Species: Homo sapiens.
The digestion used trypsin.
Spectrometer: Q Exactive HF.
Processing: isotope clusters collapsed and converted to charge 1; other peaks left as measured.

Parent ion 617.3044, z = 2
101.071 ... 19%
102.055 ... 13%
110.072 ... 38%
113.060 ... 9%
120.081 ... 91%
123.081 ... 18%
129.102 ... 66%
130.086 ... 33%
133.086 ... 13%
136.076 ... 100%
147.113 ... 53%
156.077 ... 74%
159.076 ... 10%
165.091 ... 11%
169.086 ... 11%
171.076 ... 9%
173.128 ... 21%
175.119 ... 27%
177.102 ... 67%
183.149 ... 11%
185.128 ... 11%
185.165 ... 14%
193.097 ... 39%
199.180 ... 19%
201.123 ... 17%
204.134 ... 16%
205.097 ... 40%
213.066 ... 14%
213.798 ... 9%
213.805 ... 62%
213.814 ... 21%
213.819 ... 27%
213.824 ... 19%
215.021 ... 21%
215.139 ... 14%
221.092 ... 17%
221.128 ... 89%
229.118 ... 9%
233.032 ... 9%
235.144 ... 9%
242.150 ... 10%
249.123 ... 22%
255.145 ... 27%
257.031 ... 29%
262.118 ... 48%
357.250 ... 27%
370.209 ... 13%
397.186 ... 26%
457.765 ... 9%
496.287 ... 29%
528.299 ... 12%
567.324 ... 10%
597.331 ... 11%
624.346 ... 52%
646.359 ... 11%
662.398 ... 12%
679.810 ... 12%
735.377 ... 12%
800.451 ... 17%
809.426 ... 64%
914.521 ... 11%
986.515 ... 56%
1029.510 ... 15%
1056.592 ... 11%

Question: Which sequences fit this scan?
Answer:
* GFGYGQGAGALVH | confident

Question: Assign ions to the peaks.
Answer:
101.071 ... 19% Q immonium
102.055 ... 13% ?
110.072 ... 38% H immonium
113.060 ... 9% ?
120.081 ... 91% F immonium
123.081 ... 18% ?
129.102 ... 66% ?
130.086 ... 33% ?
133.086 ... 13% ?
136.076 ... 100% Y immonium
147.113 ... 53% ?
156.077 ... 74% y1
159.076 ... 10% ?
165.091 ... 11% ?
169.086 ... 11% ?
171.076 ... 9% ?
173.128 ... 21% ?
175.119 ... 27% ?
177.102 ... 67% a2
183.149 ... 11% ?
185.128 ... 11% ?
185.165 ... 14% ?
193.097 ... 39% ?
199.180 ... 19% ?
201.123 ... 17% ?
204.134 ... 16% ?
205.097 ... 40% b2
213.066 ... 14% ?
213.798 ... 9% ?
213.805 ... 62% ?
213.814 ... 21% ?
213.819 ... 27% ?
213.824 ... 19% ?
215.021 ... 21% ?
215.139 ... 14% ?
221.092 ... 17% ?
221.128 ... 89% ?
229.118 ... 9% ?
233.032 ... 9% ?
235.144 ... 9% ?
242.150 ... 10% int(GAL)
249.123 ... 22% ?
255.145 ... 27% y2
257.031 ... 29% ?
262.118 ... 48% b3
357.250 ... 27% ?
370.209 ... 13% ?
397.186 ... 26% ?
457.765 ... 9% ?
496.287 ... 29% y5
528.299 ... 12% ?
567.324 ... 10% y6
597.331 ... 11% ?
624.346 ... 52% y7
646.359 ... 11% ?
662.398 ... 12% ?
679.810 ... 12% ?
735.377 ... 12% y8-NH3
800.451 ... 17% ?
809.426 ... 64% y9
914.521 ... 11% ?
986.515 ... 56% ?
1029.510 ... 15% y11
1056.592 ... 11% ?